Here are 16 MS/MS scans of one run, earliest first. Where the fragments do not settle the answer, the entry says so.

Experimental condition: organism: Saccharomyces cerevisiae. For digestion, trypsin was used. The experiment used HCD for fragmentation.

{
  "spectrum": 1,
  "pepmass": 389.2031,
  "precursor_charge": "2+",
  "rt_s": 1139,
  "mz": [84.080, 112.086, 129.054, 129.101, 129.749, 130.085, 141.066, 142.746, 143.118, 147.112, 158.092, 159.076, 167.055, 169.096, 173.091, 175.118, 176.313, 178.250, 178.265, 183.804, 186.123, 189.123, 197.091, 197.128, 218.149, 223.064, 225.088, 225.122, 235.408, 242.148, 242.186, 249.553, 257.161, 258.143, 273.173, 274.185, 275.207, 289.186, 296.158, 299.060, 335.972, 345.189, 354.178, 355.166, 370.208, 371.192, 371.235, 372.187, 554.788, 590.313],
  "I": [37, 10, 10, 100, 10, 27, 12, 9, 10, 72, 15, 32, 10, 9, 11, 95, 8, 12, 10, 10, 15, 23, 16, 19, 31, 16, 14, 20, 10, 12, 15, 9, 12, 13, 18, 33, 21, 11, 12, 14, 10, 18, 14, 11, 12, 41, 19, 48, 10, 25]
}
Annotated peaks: no assignments
ID: unknown

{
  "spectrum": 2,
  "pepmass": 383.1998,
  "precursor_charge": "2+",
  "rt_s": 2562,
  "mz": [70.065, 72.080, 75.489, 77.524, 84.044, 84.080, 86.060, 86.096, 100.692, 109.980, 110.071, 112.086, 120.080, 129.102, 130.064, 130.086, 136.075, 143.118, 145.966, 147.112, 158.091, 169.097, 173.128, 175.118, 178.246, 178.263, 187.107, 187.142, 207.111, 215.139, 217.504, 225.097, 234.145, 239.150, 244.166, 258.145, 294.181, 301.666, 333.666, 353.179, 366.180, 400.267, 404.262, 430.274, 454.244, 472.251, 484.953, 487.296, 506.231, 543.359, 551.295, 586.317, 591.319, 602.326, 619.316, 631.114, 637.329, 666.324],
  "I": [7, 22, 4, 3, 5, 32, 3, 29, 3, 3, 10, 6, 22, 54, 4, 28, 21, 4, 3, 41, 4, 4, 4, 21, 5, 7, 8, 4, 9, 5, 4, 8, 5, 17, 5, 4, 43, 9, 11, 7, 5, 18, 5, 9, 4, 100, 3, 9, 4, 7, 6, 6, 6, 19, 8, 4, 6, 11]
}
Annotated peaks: no assignments
ID: no reliable match

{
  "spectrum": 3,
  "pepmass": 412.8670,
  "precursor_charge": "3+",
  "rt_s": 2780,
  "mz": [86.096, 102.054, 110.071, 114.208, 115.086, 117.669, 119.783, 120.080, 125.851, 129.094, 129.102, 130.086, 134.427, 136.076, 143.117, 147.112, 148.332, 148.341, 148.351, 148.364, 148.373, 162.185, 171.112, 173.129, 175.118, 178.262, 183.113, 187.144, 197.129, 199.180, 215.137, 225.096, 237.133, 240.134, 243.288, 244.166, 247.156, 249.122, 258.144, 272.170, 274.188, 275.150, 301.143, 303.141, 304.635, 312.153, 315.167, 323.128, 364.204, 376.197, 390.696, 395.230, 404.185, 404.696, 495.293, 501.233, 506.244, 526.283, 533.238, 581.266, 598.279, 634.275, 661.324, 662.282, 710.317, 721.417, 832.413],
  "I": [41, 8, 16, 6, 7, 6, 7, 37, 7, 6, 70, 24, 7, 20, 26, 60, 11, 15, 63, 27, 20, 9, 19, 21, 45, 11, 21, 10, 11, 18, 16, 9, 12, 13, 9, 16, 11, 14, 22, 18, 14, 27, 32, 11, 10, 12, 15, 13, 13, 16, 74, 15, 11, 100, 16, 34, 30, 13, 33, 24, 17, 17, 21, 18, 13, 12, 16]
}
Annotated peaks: no assignments
ID: no peptide assigned

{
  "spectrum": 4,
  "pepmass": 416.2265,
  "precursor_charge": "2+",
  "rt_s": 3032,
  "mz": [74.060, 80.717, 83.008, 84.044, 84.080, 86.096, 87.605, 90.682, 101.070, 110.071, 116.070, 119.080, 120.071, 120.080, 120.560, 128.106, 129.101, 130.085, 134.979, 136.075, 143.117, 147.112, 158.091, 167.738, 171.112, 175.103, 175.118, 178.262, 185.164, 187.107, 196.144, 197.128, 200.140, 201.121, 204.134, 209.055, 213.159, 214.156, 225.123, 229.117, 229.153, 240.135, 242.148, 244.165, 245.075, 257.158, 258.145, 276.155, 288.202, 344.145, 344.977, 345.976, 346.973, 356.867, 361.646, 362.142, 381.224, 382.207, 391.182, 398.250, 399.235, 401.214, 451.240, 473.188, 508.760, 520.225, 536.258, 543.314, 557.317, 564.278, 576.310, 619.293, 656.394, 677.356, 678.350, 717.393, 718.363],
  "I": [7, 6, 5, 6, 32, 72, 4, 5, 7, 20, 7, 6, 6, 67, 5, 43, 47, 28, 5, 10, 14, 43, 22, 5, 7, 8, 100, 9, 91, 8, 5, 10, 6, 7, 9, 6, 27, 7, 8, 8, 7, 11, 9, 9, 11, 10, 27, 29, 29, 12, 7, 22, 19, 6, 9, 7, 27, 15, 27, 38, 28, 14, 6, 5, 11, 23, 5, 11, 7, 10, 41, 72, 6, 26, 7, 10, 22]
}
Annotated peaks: a2 185.16, immonium L/I 86.10, y5 619.29, y1-H2O 129.10, y1 147.11, immonium K-NH3 84.08, y2 276.16, y1-NH3 130.09, y2-H2O 258.15, y3 391.18, b2 213.16, y4 520.23, y6 718.36, internal VED 344.15, immonium E-H2O 84.04, internal VEDE 473.19
ID: LVVEDEK (confidence 0.95)

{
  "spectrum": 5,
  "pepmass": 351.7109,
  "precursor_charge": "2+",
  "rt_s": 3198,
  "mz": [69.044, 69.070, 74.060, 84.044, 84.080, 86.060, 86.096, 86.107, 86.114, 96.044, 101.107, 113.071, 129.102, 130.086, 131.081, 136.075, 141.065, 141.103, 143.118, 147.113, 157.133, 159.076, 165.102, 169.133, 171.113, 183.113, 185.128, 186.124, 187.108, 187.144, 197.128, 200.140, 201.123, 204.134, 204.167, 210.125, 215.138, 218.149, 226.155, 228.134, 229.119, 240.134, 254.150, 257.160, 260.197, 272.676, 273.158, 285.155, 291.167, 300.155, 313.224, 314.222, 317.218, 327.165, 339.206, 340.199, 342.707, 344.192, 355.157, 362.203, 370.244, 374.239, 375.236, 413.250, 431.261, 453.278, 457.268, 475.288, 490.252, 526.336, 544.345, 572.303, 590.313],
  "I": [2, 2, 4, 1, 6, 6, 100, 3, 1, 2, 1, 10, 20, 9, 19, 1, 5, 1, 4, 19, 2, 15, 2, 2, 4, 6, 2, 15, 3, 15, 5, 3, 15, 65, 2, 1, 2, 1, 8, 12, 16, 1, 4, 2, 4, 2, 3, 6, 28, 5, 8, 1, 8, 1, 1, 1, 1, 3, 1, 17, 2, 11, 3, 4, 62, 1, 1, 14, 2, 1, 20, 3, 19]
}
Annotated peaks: immonium L/I 86.10, y2 204.13, y5 431.26, y6 544.35, y1-H2O 129.10, y1 147.11, a2 131.08, y2-H2O 186.12, b2 159.08, internal TI-CO 187.14, internal IGG 228.13, y4 374.24, y1-NH3 130.09, y3 317.22, immonium K-NH3 84.08, internal GGIG 285.16, b2-H2O 141.07, internal TI-H2O 197.13, b3-H2O 254.15, immonium T 74.06, internal IG 171.11, internal IG-CO 143.12, y2-NH3 187.11, y6^2 272.68, internal TI 215.14, immonium K 101.11, precursor-H2O^2 342.71
ID: GTIGGIGK (confidence 0.95)

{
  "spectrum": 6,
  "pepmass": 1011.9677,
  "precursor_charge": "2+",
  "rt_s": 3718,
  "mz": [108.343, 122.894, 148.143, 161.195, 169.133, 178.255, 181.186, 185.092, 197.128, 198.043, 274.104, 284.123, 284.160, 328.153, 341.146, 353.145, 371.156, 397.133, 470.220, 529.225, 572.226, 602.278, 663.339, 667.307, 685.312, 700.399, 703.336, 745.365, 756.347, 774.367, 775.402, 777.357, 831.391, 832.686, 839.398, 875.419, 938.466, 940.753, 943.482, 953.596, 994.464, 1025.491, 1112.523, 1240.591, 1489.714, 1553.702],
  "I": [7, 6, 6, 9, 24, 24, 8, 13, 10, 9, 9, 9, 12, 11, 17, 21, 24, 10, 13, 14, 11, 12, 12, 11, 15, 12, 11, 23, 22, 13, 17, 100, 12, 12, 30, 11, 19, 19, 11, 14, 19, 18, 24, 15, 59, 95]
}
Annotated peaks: y15^2 777.36, y15 1553.70, y15-CH4SO 1489.71, y8 839.40, b4 371.16, y11 1112.52, internal PV-CO 169.13, b4-H2O 353.15, y9 938.47, y10 1025.49, y13^2 685.31, y12 1240.59, internal PSEQS 529.23, b5 470.22, internal SP 185.09, internal SPV 284.16, y17^2 875.42, internal PV 197.13, b3 274.10
ID: DASPVPSEQSSVSSAM[Oxidation]SNVK (confidence 0.90)

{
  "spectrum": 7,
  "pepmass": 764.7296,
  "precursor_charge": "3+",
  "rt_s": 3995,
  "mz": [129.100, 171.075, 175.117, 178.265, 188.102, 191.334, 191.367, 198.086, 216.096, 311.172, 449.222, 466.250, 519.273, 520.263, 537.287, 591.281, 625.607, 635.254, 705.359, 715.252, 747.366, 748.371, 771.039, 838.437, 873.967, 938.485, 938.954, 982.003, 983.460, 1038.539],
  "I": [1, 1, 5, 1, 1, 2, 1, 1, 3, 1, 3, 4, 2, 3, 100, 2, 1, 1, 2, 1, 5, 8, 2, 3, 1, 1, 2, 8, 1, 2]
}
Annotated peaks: no assignments
ID: no peptide assigned

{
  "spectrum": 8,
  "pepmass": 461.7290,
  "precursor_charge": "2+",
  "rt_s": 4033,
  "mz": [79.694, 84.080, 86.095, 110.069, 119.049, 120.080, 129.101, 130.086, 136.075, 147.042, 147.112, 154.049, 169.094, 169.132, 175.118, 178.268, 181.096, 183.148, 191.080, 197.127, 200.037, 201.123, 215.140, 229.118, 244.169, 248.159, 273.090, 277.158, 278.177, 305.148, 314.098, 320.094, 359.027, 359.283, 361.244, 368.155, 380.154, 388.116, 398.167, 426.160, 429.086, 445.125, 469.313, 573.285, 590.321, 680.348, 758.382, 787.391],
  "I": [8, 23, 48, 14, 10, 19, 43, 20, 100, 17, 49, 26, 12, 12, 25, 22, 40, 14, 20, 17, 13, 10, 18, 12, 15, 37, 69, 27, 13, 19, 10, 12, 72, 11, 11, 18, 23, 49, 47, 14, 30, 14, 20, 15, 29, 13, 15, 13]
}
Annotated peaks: no assignments
ID: no confident match

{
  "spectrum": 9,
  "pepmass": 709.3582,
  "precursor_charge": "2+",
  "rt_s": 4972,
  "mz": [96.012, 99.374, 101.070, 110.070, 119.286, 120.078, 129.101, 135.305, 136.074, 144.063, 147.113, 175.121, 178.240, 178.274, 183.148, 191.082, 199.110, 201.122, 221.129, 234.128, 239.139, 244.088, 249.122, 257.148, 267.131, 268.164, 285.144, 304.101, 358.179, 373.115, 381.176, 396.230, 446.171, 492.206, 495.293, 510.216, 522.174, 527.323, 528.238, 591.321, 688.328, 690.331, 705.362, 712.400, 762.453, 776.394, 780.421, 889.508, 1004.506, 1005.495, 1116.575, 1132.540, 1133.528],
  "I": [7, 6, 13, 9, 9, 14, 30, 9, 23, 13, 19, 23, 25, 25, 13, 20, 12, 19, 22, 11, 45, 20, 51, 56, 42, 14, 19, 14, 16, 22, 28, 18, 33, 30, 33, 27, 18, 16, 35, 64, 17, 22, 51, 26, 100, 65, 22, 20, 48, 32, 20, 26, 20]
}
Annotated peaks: no assignments
ID: no reliable match

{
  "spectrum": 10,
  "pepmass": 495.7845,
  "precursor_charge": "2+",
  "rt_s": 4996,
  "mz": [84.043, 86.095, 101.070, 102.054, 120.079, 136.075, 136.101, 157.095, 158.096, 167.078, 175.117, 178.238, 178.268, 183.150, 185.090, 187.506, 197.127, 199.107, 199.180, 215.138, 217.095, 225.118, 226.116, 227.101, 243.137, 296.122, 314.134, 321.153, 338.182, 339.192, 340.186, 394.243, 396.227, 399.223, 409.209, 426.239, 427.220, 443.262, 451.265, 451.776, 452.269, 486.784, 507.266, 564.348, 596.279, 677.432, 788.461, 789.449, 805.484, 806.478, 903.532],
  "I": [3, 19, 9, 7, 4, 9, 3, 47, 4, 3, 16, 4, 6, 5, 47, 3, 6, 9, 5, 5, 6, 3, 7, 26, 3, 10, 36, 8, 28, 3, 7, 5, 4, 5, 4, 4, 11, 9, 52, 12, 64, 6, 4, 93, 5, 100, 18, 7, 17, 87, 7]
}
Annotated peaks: y5 677.43, y4 564.35, y3 451.27, b3 314.13, y2 338.18, b2 227.10, immonium L/I 86.10, y1 175.12, b4 427.22, b3-H2O 296.12, a2 199.11, immonium Y 136.08, y2-NH3 321.15, immonium E 102.05, a4 399.22, b4-H2O 409.21, immonium E-H2O 84.04
ID: PESIIIYR (confidence 0.90)

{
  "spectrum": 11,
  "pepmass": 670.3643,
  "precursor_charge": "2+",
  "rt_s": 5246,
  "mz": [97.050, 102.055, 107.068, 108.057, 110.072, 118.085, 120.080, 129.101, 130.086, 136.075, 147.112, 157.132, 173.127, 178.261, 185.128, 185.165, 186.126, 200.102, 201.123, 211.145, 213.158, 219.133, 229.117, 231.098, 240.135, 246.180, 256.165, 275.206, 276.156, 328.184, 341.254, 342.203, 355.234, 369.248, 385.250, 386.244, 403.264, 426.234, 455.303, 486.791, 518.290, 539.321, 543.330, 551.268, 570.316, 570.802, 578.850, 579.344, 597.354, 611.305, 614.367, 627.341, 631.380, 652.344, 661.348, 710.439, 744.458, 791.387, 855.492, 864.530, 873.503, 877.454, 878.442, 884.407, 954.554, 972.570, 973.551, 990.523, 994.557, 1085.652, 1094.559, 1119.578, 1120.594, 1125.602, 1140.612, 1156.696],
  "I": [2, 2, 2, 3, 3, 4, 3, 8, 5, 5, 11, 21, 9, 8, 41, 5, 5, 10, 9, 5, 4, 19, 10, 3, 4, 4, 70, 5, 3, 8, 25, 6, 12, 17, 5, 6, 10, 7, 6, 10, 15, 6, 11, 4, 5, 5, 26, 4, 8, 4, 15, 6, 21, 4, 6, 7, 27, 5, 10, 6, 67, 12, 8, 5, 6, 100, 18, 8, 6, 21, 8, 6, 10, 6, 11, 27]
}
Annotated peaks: y7 873.50, y1 147.11, y3 403.26, y7-H2O 855.49, b2 201.12, a2 173.13, y1-H2O 129.10, y3-NH3 386.24, y5 661.35, y1-NH3 130.09, y2 275.21, immonium H 110.07, immonium E 102.06
ID: VTEHIVEEQKK (confidence 0.85)

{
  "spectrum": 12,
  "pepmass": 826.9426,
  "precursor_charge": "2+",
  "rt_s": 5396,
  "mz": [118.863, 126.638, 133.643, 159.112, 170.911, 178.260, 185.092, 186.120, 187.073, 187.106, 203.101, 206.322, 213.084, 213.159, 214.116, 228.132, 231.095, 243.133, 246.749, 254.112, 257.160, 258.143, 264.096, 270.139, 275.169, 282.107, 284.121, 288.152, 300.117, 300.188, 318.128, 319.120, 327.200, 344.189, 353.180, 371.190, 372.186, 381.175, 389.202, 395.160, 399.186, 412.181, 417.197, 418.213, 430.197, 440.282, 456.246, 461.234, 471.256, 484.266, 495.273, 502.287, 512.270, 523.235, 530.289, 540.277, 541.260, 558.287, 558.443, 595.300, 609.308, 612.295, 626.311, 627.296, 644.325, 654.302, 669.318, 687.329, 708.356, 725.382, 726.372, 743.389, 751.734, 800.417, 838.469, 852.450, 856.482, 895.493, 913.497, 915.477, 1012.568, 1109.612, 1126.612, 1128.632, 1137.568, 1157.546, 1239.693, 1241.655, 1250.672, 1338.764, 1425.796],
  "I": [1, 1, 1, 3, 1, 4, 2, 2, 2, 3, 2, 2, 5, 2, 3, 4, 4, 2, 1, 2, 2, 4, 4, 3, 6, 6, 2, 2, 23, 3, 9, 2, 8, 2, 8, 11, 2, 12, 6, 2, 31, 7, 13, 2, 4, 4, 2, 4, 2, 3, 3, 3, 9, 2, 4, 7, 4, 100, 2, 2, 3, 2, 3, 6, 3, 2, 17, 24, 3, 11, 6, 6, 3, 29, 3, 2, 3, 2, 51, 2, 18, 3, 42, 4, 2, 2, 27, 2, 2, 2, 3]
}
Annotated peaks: y7 800.42, b7 725.38, y6 743.39, b2 213.08, b5 541.26, b7-NH3 708.36, b12 1241.66, b6 612.30, y8-NH3^2 456.25, a2 185.09
ID: [Gln->pyro-Glu]-QTLQSAIKGFSPQHK (confidence 0.25)

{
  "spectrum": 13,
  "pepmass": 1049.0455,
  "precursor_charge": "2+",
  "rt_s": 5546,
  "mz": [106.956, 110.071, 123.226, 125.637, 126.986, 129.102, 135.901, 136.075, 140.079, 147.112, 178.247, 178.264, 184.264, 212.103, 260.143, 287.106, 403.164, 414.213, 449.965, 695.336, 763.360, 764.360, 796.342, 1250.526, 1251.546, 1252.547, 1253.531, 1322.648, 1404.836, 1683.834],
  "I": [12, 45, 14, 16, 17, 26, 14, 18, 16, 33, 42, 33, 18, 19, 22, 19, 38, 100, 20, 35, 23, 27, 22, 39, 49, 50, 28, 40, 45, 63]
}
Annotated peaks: no assignments
ID: none found

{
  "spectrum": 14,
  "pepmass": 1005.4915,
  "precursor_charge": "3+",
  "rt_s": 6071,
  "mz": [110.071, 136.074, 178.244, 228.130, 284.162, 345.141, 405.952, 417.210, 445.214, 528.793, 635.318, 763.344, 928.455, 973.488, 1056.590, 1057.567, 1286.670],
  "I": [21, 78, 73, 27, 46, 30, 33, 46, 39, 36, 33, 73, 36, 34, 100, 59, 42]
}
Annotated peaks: no assignments
ID: no confident match

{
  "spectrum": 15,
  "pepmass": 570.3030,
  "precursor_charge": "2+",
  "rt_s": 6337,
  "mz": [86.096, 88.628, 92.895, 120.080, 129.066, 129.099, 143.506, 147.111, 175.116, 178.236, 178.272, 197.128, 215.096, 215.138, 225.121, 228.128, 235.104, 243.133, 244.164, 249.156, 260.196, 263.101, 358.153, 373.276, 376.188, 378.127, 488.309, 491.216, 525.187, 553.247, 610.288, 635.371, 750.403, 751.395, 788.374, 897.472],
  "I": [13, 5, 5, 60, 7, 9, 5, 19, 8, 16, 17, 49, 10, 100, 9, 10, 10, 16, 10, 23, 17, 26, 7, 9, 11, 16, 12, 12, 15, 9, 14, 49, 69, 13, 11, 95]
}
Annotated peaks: a2 215.14, y7 897.47, y6 750.40, immonium F 120.08, y5 635.37, internal FD 263.10, y1 147.11, y2 260.20, b2 243.13, internal DFD 378.13, immonium L/I 86.10, y4 488.31, internal IFD 376.19, b2-H2O 225.12, y3 373.28
ID: EIFDFDLIK (confidence 0.99)

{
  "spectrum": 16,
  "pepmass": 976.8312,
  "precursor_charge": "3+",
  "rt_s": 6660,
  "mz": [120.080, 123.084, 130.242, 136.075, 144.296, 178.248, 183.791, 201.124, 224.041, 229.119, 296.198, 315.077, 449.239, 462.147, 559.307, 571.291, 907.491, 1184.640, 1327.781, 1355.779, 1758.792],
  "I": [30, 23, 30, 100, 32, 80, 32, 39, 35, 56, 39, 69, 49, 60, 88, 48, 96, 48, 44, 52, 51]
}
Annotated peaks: no assignments
ID: unassigned